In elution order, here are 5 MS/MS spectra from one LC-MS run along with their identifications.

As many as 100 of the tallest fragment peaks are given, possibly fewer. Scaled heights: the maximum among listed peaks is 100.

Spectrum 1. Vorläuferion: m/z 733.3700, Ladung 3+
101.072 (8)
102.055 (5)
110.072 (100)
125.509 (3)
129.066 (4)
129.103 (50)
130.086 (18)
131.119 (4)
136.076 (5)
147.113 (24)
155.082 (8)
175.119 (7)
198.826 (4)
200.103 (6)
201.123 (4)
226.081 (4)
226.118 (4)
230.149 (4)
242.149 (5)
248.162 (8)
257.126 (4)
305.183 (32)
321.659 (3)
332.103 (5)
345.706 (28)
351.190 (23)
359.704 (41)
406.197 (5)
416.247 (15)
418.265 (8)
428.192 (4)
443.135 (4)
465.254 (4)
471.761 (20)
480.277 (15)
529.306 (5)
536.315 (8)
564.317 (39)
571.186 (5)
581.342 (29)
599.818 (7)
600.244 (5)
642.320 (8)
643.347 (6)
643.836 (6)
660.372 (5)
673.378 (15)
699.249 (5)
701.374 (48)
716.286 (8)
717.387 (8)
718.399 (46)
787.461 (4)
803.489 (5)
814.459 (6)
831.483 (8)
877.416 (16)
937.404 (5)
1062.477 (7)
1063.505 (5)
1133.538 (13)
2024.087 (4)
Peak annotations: 147.11 = y1 +K, 248.16 = y2 +T, 305.18 = y3 +G, 418.27 = y4 +I, 660.37 = y6 +NQ, 717.39 = y7 +G, 877.42 = y8 +C(+57.02), 1133.54 = y11 +AGQ, 129.10 = y1-H2O, 130.09 = y1-NH3, 230.15 = y2-H2O, 201.12 = y4-NH3^2, 529.31 = y5-NH3, 643.35 = y6-NH3, 257.13 = int QAG, 332.10 = int C(+57.02)GN, 101.07 = imm. Q, 102.06 = imm. E, 110.07 = imm. H
Likeliest peptide: (+42.01)-M(+15.99)REIVHIQAGQC(+57.02)GNQIGTK 90%
Molecular formula: C90H152N30O30S2 | Calculated mass: 2197.0732 Da | From protein: Tubulin beta-6 chain (TUBB6, Q9BUF5) | Taxon: Homo sapiens

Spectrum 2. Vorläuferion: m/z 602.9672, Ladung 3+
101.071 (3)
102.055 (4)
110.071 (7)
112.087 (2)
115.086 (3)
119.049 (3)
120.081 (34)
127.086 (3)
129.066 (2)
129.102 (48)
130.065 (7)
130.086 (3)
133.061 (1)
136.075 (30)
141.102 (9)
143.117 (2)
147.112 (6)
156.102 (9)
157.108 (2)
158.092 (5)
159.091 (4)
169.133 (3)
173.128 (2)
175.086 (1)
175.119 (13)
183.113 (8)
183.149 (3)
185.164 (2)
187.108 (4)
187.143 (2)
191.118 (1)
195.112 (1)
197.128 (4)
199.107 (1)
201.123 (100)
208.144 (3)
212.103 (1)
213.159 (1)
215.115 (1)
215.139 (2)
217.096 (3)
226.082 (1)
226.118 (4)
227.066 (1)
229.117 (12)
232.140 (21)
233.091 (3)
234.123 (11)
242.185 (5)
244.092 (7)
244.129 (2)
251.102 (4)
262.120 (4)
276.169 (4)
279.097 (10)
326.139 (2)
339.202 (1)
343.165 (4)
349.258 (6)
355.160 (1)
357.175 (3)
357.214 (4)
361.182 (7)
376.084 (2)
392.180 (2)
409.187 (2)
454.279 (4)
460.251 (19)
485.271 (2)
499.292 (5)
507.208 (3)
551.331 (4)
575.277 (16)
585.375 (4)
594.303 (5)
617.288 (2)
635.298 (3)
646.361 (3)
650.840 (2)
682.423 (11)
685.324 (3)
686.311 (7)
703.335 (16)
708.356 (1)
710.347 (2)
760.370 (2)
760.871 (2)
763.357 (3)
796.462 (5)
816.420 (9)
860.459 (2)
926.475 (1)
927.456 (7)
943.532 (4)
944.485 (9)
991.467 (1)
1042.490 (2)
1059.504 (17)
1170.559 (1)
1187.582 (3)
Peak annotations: 175.12 = y1 +R, 232.14 = y2 +G, 361.18 = y3 +E, 460.25 = y4 +V, 575.28 = y5 +D, 703.34 = y6 +Q, 816.42 = y7 +I, 944.49 = y8 +Q, 1059.50 = y9 +D, 594.30 = y10^2 +K, 650.84 = y11^2 +L, 708.36 = y12^2 +D, 229.12 = b2 +DI, 392.18 = b3 +Y, 507.21 = b4 +D, 991.47 = b8, 157.11 = y1-H2O, 158.09 = y1-NH3, 215.12 = y2-NH3, 685.32 = y6-H2O, 686.31 = y6-NH3, 343.17 = y6-H2O^2, 926.48 = y8-H2O, 927.46 = y8-NH3, 201.12 = a2, 242.19 = int LK, 244.09 = int DQ, 244.13 = int KD, 251.10 = int YD-CO, 279.10 = int YD, 357.18 = int DQI, 357.21 = int DLK, 485.27 = int LKDQ, 101.07 = imm. Q, 102.06 = imm. E, 112.09 = imm. R-NH3, 136.08 = imm. Y
Likeliest peptide: DIYDLKDQIQDVEGR 99%
Molecular formula: C77H123N21O29 | Calculated mass: 1805.8796 Da | From protein: Leucine-rich repeat flightless-interacting protein 2 (LRRFIP2, Q9Y608) | Taxon: Homo sapiens

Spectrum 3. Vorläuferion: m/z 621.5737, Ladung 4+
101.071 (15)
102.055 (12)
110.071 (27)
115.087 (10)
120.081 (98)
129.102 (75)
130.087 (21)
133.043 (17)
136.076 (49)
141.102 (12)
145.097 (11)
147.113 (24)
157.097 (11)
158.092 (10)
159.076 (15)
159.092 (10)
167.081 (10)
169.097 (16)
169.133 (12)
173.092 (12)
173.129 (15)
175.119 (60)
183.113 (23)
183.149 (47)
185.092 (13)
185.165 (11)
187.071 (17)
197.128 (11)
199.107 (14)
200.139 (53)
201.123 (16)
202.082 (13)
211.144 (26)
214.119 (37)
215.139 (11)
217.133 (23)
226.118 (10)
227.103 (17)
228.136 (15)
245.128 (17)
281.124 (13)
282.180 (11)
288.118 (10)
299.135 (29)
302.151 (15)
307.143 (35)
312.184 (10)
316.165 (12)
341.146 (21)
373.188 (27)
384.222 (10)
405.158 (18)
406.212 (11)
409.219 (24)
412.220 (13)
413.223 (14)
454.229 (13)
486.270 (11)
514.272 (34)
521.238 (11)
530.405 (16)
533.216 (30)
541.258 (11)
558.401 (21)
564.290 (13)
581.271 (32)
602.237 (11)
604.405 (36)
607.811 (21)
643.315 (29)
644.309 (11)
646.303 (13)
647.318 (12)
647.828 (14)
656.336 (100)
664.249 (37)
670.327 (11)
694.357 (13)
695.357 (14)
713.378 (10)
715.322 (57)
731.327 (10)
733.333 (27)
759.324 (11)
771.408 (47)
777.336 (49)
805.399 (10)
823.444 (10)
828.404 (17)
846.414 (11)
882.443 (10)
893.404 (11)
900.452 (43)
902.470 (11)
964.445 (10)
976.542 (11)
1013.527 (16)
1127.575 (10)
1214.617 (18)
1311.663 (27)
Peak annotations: 175.12 = y1 +R, 413.22 = y3 +TH, 514.27 = y4 +T, 643.32 = y5 +E, 771.41 = y6 +K, 900.45 = y7 +E, 1013.53 = y8 +L, 1127.58 = y9 +N, 564.29 = y9^2, 1214.62 = y10 +S, 607.81 = y10^2, 1311.66 = y11 +P, 656.34 = y11^2, 405.16 = b3 +C(+57.02)PF, 533.22 = b5 +GA, 646.30 = b6 +L, 733.33 = b7 +S, 846.41 = b8 +I, 158.09 = y1-NH3, 882.44 = y7-H2O, 647.83 = y11-NH3^2, 715.32 = b7-H2O, 828.40 = b8-H2O, 133.04 = a1, 281.12 = int PSN-H2O, 299.14 = int PSN, 302.15 = int PFG, 373.19 = int PFGA, 412.22 = int NLPS, 486.27 = int PFGAL, 541.26 = int PSNLE, 102.06 = imm. E, 110.07 = imm. H, 120.08 = imm. F
Likeliest peptide: C(+57.02)PFGALSIVNLPSNLEKETTHR 99%
Molecular formula: C108H175N31O34S | Calculated mass: 2482.2638 Da | From protein: ATP-binding cassette sub-family E member 1 (ABCE1, P61221) | Taxon: Homo sapiens

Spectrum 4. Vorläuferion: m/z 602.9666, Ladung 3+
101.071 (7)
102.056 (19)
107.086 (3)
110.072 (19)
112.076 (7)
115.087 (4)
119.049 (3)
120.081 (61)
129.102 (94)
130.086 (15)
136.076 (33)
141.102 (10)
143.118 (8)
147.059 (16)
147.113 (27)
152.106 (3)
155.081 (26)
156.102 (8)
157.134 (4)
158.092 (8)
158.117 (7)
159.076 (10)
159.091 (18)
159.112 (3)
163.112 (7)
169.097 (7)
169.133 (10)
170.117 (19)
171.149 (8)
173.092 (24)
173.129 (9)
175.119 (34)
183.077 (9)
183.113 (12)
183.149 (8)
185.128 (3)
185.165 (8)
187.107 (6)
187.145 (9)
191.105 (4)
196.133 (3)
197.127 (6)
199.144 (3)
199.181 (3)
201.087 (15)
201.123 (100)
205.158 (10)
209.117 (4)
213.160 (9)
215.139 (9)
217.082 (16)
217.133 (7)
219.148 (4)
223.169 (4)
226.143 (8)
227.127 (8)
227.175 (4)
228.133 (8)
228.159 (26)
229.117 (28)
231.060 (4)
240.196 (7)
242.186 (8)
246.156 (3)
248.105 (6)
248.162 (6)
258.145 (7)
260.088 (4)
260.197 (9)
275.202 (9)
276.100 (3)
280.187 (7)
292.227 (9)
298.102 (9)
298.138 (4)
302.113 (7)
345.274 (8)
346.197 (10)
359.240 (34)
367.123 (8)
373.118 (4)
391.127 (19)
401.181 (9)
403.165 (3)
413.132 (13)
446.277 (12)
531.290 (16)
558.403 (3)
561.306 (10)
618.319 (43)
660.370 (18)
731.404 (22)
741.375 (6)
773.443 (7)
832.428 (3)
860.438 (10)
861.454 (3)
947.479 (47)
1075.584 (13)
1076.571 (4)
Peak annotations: 175.12 = y1 +R, 246.16 = y2 +A, 359.24 = y3 +L, 531.29 = y5 +GD, 618.32 = y6 +S, 731.40 = y7 +I, 860.44 = y8 +E, 947.48 = y9 +S, 1075.58 = y10 +K, 403.17 = b3 +(+43.01)-DLM, 158.09 = y1-NH3, 102.06 = imm. E
Likeliest peptide: (+43.01)-DLMTDLKSEISGDLAR 99%
Molecular formula: C74H127N21O29S | Calculated mass: 1805.8829 Da | From protein: Annexin A6 (ANXA6, P08133) | Taxon: Homo sapiens

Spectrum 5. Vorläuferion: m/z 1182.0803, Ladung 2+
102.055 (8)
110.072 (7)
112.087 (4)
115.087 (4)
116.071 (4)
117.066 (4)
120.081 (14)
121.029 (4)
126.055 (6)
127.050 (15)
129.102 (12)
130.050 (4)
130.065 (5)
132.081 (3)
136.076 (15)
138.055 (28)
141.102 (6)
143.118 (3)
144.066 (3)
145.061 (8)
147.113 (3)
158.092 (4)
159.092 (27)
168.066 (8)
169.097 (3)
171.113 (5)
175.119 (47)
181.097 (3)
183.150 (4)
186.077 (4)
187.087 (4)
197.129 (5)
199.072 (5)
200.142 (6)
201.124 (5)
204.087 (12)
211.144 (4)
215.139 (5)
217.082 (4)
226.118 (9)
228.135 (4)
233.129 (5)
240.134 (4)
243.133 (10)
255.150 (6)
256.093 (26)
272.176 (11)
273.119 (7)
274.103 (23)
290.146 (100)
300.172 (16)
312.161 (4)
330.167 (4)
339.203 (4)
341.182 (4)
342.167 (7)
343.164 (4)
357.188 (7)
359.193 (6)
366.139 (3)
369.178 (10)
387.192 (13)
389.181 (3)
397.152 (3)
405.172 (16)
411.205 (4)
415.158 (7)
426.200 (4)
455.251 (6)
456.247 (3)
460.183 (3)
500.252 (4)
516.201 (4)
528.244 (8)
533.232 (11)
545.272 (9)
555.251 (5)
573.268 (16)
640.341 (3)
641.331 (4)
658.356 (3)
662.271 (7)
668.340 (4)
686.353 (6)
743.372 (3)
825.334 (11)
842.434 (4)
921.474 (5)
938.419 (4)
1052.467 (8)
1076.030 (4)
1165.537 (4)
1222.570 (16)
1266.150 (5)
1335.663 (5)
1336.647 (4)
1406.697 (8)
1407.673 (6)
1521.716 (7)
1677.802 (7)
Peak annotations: 175.12 = y1 +R, 290.15 = y2 +D, 405.17 = y3 +N(+0.98), 533.23 = y4 +Q, 662.27 = y5 +E, 825.33 = y6 +Y, 938.42 = y7 +I, 1052.47 = y8 +N, 1165.54 = y9 +L, 1222.57 = y10 +G, 1335.66 = y11 +L, 668.34 = y11^2, 1406.70 = y12 +A, 1521.72 = y13 +D, 1677.80 = y15 +GV, 145.06 = b2 +GS, 274.10 = b3 +E, 387.19 = b4 +L, 573.27 = b5 +W, 686.35 = b6 +L, 743.37 = b7 +G, 842.43 = b8 +V, 158.09 = y1-NH3, 273.12 = y2-NH3, 516.20 = y4-NH3, 127.05 = b2-H2O, 256.09 = b3-H2O, 369.18 = b4-H2O, 555.25 = b5-H2O, 117.07 = a2, 359.19 = a4, 545.27 = a5, 658.36 = a6, 143.12 = int LG-CO, 171.11 = int LG, 199.07 = int SE-H2O, 215.14 = int EL-CO, 217.08 = int SE, 228.14 = int LN, 243.13 = int EL, 272.18 = int LW-CO, 300.17 = int LW, 330.17 = int SEL, 343.16 = int GVDA, 102.06 = imm. E, 112.09 = imm. R-NH3, 136.08 = imm. Y, 159.09 = imm. W
Likeliest peptide: GSELWLGVDALGLNIYEQN(+0.98)DR 99%
Molecular formula: C104H159N27O36 | Calculated mass: 2362.1441 Da | From protein: Moesin (MSN, P26038) | Taxon: Homo sapiens

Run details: Source species: Homo sapiens. Sample details: strain: HUVEC (primary human umbilical vein endothelial cells); material: endothelial cells; treatment: interleukin 1-beta; extract: cytoplasmic fraction; method: Q Exactive, data-dependent acquisition, label-free. The sample was digested using trypsin. Fragmentation: HCD.